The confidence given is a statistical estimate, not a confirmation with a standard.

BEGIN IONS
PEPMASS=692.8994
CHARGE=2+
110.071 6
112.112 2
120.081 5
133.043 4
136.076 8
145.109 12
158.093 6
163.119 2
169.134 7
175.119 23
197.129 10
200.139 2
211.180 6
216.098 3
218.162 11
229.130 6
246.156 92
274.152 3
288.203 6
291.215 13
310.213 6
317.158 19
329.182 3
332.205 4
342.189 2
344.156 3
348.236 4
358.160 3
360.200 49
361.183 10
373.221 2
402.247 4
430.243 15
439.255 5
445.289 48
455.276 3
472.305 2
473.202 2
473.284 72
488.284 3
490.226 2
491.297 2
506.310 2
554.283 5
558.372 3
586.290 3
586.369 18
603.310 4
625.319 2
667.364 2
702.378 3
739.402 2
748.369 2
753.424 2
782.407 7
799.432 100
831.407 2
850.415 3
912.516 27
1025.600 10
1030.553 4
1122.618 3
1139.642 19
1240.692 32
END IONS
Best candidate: (+144.10)-TNIIPVIEDAR
Chance of being right: 0.95
Not ruled out: (+144.10)-TNIIPVLEDAR, 0.05
Chemical formula: C58[13C]3H105N16[15N]O19
Theoretical neutral mass: 1383.7844 Da
Mass error: -0.1 ppm
Matched intensity: 77%
Cleavages seen: 10 of 10
Order not shown by the fragments: none
Fragment matches for the leading candidate: whole tag (145.11), y1-NH3 (158.09), internal PV-CO (169.13), y1 (175.12), internal PV (197.13), a1 (218.16), y2-NH3 (229.13), b1 (246.16), internal IPV (310.21), a2 (332.21), b2-H2O (342.19), y3-NH3 (344.16), internal IED (358.16), b2 (360.20), y3 (361.18), internal PVIE (439.26), a3 (445.29), b3-H2O (455.28), y4-NH3 (473.20), b3 (473.28), y4 (490.23), internal PVIED (554.28), a4 (558.37), b4 (586.37), y5 (603.31), internal PVIEDA (625.32), y6 (702.38), y7-NH3 (782.41), y7 (799.43), y8 (912.52), y9 (1025.60), b9-NH3 (1122.62), b9 (1139.64)

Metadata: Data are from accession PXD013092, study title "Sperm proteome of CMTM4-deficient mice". The sample comes from Mus musculus. Recorded for this sample: material: sperm; itraq mix: Cmtm4 knockout and wild type. Protease used: trypsin. The measurements were made on Q Exactive.